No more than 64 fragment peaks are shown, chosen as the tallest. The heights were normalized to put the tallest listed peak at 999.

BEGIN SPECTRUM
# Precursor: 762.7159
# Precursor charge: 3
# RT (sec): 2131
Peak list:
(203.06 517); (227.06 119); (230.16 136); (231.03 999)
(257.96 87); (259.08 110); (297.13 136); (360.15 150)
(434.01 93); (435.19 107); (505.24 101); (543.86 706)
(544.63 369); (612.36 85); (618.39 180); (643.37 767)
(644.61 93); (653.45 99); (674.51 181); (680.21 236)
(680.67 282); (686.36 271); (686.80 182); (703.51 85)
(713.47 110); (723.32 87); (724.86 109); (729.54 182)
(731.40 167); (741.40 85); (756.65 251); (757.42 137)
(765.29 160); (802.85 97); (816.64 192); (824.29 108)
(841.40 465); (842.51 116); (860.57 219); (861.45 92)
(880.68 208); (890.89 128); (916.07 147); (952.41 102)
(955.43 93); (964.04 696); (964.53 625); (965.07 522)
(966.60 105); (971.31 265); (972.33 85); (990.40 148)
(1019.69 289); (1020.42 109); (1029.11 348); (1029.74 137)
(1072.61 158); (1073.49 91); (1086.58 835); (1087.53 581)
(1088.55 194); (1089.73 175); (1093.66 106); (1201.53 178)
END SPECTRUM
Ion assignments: y4 at 434.01, y5 at 505.24, y6 at 618.39, y7 at 731.40, y8 at 860.57, y10 at 1086.58, y10 2+ at 543.86, y18 2+ at 964.04, y18 3+ at 643.37, b2 at 231.03, b3 at 360.15, b9 at 971.31, b10 at 1072.61, y2-NH3 at 259.08, b8-H2O at 824.29, a2 at 203.06, y8 13C at 861.45, b9 13C at 972.33, b10 13C at 1073.49, y10 13C at 1087.53
Candidate peptides: {"TEEPAKEGETKPEEIIATGEK": 0.99}
PTMs: none
Chemical formula: C97H160N24O39
Theoretical neutral mass: 2285.1275 Da
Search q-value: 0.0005
Observed mass: 2285.126 Da
Order taken from the database: T1-E2, P4-E9, P12-E13, T18-K21

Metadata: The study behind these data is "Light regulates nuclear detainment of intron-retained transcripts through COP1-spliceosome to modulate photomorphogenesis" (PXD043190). The origin of the sample is Arabidopsis thaliana. The study asks how light and the E3 ligase COP1 control intron retention and nuclear detainment of intron-retained transcripts through the spliceosome during Arabidopsis seedling photomorphogenesis. For this proteomics part, tagged dominant cop1-6 suppressor proteins (DCS1–DCS6) were immunoprecipitated from overexpression lines, and co-purified proteins were identified to define the DCS interactomes and their links to the spliceosome. Cleavage enzyme: trypsin. Instrument = Orbitrap Fusion; fragmentation = HCD. Fragment masses are of low resolution, good to about 0.5 m/z.